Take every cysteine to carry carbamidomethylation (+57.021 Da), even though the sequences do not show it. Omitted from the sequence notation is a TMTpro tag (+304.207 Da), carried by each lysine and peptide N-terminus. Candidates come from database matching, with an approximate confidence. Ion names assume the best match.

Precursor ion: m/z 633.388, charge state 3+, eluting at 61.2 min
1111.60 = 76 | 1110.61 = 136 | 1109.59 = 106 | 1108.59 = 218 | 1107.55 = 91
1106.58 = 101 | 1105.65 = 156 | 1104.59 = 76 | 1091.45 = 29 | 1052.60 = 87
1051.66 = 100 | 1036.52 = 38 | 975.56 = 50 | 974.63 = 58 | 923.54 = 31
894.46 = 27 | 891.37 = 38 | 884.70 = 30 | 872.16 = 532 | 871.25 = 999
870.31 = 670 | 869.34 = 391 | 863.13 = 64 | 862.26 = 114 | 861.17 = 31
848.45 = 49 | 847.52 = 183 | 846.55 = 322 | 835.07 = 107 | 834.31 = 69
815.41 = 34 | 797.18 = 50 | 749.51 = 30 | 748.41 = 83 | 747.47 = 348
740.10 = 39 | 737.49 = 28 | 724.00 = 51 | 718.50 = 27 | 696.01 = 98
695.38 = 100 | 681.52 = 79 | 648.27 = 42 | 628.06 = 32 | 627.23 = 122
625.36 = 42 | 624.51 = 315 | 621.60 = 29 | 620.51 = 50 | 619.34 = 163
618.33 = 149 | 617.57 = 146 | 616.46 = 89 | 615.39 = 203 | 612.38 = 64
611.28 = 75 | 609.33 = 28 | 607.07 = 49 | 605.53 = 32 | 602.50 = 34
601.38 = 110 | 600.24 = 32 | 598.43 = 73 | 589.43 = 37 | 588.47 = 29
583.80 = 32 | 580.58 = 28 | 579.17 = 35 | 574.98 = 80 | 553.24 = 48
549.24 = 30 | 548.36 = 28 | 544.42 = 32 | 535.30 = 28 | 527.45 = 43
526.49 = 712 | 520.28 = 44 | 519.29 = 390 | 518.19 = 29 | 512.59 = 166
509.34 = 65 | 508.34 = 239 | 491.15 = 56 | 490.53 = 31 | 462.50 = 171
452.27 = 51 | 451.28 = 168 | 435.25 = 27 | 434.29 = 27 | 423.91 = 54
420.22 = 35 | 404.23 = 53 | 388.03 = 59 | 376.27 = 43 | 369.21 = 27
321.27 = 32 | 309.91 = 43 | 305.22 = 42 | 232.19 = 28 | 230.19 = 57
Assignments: 451.28 y1, 508.34 y2, 846.55 y5, 974.63 y7, 737.49 b1, 923.54 b3, 462.50 b3++, 1051.66 b5, 526.49 b5++, 695.38 b8++, 618.33 y3-H2O, 619.34 y3-NH3, 627.23 precursor-H2O+++, 452.27 y1 isotope, 509.34 y2 isotope, 620.51 y3-NH3 isotope, 847.52 y5 isotope
Putative peptide: KGEGAPIQGK picked at isotope +1 (prob. 30%); alternatively KGEGAPIQ[+0.9840]GK (prob. 15%)

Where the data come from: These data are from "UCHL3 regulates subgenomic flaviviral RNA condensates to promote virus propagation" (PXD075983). The sample comes from Homo sapiens. Conditions of this sample: strain: HEK293; material: streptavidin pulldown of cell lysate; extract: biotinylated proteins (BASU proximity labelling, streptavidin enrichment); mixed conditions: ZIKV sfRNA-BoxB or control RNA motif, Zika virus or mock infection. Digestion: trypsin. Acquisition: CID on Q Exactive HF. The fragment scans are low resolution (about ±0.5 m/z).